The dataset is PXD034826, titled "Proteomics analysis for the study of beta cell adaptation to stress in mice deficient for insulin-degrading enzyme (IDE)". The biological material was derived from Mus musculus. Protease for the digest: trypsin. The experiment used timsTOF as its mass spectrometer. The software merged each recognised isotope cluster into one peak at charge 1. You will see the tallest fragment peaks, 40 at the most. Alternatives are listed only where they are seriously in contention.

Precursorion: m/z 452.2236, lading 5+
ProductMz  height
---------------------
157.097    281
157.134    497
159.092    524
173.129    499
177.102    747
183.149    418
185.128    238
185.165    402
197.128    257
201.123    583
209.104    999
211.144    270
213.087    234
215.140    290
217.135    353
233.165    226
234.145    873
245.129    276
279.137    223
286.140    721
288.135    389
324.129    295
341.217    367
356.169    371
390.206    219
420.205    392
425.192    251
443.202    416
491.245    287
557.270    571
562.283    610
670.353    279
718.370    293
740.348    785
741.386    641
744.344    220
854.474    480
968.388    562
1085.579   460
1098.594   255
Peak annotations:
| m/z | ion |
|---|---|
| 234.15 | y2+ |
| 420.21 | y4+ |
| 557.27 | y5+ |
| 279.14 | y5++ |
| 670.35 | y6+ |
| 741.39 | y7+ |
| 854.47 | y8+ |
| 1098.59 | y10+ |
| 209.10 | b2+ |
| 356.17 | b3+ |
| 443.20 | b4+ |
| 425.19 | b4-H2O+ |
| 324.13 | int. HAD |
Sequences that fit:
1. AHFSISNSAEDPFIAIHADSK - 99%
Mods: none; Calculated monoisotopic mass: 2256.0811 Da; Error: +0.2 ppm; Share of listed intensity explained: 35%; Bonds covered: 10 of 20